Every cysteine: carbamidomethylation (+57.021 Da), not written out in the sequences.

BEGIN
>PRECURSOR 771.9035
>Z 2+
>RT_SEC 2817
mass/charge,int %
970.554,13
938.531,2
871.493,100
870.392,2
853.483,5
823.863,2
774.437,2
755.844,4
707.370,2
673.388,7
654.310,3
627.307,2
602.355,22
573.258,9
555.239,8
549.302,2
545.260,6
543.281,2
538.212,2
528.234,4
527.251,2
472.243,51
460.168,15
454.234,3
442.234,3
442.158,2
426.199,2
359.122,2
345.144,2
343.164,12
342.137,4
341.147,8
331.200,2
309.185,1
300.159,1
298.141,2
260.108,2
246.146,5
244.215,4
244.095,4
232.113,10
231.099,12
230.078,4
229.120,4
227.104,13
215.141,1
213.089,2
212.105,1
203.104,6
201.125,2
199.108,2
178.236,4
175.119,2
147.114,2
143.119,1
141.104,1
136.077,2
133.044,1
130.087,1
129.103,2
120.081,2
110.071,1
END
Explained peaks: y1 (147.114), y6 (602.355), y7 (673.388), y8 (774.437), y9 (871.493), y10 (970.554), b2 (231.099), b3 (345.144), b4 (460.168), b5 (573.258), y1-H2O (129.103), y1-NH3 (130.087), y9-H2O (853.483), b2-H2O (213.089), b4-H2O (442.158), b5-H2O (555.239), b6-H2O (654.310), a2 (203.104), a5 (545.260), internal PT (199.108), internal SL (201.125), internal DL (229.120), internal ND (230.078), internal EN (244.095), internal NDL (343.164), internal END (359.122), internal NDLV (442.234), internal PTAPS (454.234)
Ranked matches:
- TENDLVPTAPSLGTK	almost certain, 99%
Mods: none
Error: -0.8 ppm
Matched intensity: 63%
Backbone bonds with an ion: 9 of 14
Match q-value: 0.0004
Neutral mass: 1541.792 Da
Residues whose order the peaks leave open: T1-E2, P10-T14

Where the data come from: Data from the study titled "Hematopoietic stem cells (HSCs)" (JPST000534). Species sampled: Mus musculus. Sample conditions: material: hematopoietic stem cells. The peptides result from digestion with trypsin. Run on Orbitrap Fusion Lumos.